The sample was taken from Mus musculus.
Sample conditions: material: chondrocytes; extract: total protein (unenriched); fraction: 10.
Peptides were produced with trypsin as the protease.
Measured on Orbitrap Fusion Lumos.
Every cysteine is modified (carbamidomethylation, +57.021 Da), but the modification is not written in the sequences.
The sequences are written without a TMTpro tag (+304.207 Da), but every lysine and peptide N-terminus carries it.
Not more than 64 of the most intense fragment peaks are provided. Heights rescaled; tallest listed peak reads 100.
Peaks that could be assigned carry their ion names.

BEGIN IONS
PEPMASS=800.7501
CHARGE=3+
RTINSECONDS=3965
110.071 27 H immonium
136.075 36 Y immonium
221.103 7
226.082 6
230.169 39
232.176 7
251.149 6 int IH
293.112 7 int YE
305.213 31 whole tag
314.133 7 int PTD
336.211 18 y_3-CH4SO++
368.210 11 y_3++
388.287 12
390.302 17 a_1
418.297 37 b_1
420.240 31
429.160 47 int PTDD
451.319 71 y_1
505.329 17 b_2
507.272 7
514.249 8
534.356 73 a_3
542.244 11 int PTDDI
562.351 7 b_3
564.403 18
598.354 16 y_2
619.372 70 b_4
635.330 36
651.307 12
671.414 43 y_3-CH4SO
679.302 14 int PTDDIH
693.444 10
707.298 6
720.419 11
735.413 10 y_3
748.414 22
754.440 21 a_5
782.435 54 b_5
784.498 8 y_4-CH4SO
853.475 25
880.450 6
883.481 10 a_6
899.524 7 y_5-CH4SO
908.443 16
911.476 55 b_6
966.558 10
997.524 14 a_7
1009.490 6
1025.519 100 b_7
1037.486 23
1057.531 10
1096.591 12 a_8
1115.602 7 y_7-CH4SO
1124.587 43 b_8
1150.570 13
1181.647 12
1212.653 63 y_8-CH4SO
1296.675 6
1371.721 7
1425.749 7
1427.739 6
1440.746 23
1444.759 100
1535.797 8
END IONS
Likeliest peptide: ISGGYENVPTDDIHM[+15.9949]K [0.99]
PTMs: oxidation on M15; Molecular formula: C92[13C]14H168N22[15N]4O34S; Calculated mass: 2399.2288 Da; Share of listed intensity explained: 66%; Species: Mus musculus; Measured neutral mass: 2399.228 Da; Residues whose order the peaks leave open: P9-I13
Likely also present: DSQICELK (2+), giving b_2 507.272, y_2 564.403, b_3 635.330, y_3 693.444, b_4 748.414, y_4 853.475, b_5 908.443, y_5 966.558, b_6 1037.486, b_7 1150.570, y_7 1181.647